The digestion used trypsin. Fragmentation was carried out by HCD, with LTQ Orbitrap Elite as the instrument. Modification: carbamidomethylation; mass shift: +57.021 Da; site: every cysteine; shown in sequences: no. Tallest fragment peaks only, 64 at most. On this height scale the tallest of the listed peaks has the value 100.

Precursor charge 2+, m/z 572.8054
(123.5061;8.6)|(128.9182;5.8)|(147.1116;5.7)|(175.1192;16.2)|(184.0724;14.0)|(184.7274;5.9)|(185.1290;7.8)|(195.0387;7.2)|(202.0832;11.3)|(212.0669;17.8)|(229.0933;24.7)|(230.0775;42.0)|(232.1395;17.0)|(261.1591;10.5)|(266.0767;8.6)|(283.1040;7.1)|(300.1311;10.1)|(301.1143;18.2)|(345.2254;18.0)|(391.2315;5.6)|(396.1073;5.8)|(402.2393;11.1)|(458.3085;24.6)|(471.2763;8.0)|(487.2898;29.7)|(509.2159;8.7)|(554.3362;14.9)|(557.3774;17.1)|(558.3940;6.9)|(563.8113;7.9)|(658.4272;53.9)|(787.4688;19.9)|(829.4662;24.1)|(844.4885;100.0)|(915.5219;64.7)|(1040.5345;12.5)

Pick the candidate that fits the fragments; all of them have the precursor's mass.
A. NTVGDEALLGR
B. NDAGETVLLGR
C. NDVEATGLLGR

Select B (NDAGETVLLGR). Ion matches (b and y): 4 for A, 11 for B and 6 for C.

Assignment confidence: 90%
Identified fragments: {"y1+": 175.1192, "y2+": 232.1395, "y3+": 345.2254, "y4+": 458.3085, "y5+": 557.3774, "y6+": 658.4272, "y7+": 787.4688, "y8+": 844.4885, "y9+": 915.5219, "b2+": 230.0775, "b3+": 301.1143, "b2-H2O+": 212.0669, "b3-H2O+": 283.1040, "a2+": 202.0832}